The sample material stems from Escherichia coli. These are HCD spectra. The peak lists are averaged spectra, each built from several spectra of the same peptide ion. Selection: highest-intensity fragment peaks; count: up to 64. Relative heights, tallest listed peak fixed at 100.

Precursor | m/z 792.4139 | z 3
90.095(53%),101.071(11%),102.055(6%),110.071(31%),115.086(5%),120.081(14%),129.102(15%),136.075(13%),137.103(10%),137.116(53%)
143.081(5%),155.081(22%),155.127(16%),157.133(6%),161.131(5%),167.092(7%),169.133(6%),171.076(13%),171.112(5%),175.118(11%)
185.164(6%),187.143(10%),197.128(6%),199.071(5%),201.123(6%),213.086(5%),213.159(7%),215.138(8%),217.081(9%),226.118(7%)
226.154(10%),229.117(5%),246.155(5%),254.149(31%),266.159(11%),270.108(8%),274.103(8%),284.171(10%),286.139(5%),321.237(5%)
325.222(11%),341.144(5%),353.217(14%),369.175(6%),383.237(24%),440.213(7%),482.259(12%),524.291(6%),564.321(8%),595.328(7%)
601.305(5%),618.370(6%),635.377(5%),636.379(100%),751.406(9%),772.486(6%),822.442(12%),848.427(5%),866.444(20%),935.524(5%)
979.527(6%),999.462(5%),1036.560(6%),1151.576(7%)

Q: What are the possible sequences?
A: K(+8.01)IAAGDTSNLGDTSTLADPGVVEK(+8.01)
Confidence: confident, 99%

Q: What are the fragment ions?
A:
  102.055 imm. E
  137.116 y(1)-H2O
  155.127 y(1)
  254.149 internal PGV
  266.159 y(2)-H2O
  270.108 internal DPG
  274.103 internal GDT
  284.171 y(2)
  286.139 internal LGD
  321.237 b(3)
  341.144 internal ADPG
  353.217 internal PGVV
  369.175 internal DPGV
  383.237 y(3)
  482.259 internal PGVVE
  564.321 b(6)
  618.370 y(6)-H2O
  636.379 y(6)
  751.406 y(7)
  822.442 y(8)
  848.427 b(9)-H2O
  866.444 b(9)
  935.524 y(9)
  979.527 b(10)
  1151.576 b(12)

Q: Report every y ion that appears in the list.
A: y1, y2, y3, y6, y7, y8 and y9.